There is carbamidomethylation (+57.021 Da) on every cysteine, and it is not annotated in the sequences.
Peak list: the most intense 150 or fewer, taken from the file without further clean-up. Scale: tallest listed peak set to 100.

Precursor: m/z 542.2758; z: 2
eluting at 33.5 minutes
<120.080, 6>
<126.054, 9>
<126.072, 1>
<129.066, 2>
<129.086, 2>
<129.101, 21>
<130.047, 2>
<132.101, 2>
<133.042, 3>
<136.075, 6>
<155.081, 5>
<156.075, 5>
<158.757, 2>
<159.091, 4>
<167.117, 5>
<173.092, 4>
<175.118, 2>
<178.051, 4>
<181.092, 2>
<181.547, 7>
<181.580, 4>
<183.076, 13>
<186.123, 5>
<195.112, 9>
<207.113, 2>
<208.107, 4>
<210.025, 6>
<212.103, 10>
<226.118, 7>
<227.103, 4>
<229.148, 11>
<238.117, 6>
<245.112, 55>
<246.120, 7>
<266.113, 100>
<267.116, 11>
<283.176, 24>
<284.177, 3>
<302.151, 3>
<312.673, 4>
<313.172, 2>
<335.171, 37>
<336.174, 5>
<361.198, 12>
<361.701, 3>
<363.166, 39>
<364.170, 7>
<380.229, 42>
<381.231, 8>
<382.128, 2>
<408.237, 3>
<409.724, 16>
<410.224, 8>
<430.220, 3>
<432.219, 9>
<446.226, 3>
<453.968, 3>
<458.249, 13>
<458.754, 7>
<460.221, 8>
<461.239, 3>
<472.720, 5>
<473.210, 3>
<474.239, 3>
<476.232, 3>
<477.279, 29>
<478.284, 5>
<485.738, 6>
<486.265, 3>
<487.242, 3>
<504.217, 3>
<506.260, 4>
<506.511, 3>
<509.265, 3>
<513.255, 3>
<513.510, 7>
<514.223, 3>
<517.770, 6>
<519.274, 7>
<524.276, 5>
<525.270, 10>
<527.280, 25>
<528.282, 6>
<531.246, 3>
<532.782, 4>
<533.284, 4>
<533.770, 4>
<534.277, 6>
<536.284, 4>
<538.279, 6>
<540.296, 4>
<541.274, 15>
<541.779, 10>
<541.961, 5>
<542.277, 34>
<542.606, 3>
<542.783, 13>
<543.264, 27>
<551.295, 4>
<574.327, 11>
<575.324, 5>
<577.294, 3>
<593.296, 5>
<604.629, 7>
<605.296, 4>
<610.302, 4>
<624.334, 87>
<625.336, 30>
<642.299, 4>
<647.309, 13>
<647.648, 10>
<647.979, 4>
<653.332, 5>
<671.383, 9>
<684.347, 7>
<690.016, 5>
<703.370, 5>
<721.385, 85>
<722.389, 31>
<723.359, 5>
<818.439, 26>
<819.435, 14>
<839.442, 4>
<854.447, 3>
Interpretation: [Gln->pyro-Glu]-QGPPPPPGKPE (very high)
Chemical formula: C50H74N12O15; Theoretical neutral mass: 1082.5397 Da; Mass error: -2.4 ppm; Matched intensity: 64%; Bonds covered: 6 of 10; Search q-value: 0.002; Protein: Basic salivary proline-rich protein 4 (PRB4, P10163); Precursor neutral mass: 1082.537 Da; Stretches of unproven order: Q1-G2, P7-K9, P10-E11
Peaks accounted for: 130.047 -> y1-H2O, 155.081 -> int. GP, 167.117 -> int. PP-CO, 186.123 -> int. GK, 195.112 -> int. PP, 227.103 -> y2-H2O, 238.117 -> a3, 245.112 -> y2, 266.113 -> b3, 267.116 -> b3 13C, 283.176 -> int. PGK, 284.177 -> int. PGK 13C, 312.673 -> y6^2, 313.172 -> y6^2 13C, 335.171 -> a4, 336.174 -> a4 13C, 361.198 -> y7^2, 361.701 -> y7^2 13C, 363.166 -> b4, 364.170 -> b4 13C, 380.229 -> int. PPGK, 381.231 -> int. PPGK 13C, 409.724 -> y8^2, 410.224 -> y8^2 13C, 458.249 -> y9^2, 458.754 -> y9^2 13C, 460.221 -> b5, 477.279 -> int. PPPGK, 478.284 -> int. PPPGK 13C, 509.265 -> y5-H2O, 527.280 -> y5, 528.282 -> y5 13C, 533.770 -> precursor-NH3^2, 542.277 -> precursor^2, 542.783 -> precursor^2 13C, 624.334 -> y6, 625.336 -> y6 13C, 703.370 -> y7-H2O, 721.385 -> y7, 722.389 -> y7 13C, 818.439 -> y8, 839.442 -> b9

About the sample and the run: Organism of origin: Homo sapiens. Endogenous (native) tear fluid peptides were profiled to characterise circulating O-glycopeptides and how O-glycan proximity affects proteolytic cleavage. Tear fluid from two individual donors and one pooled sample was analysed label-free without enzymatic digestion. Tear proteins reduced (DTT) and alkylated (IAA), passed through 10 kDa filter; filtrate peptides desalted on Strata-X SPE; nanoLC on Ultimate3000 with Orbitrap Eclipse, HCD-product-dependent ETD/EThcD; Byonic search. The peptides were analyzed without enzymatic digestion. Spectra from Orbitrap Eclipse, fragmentation method HCD.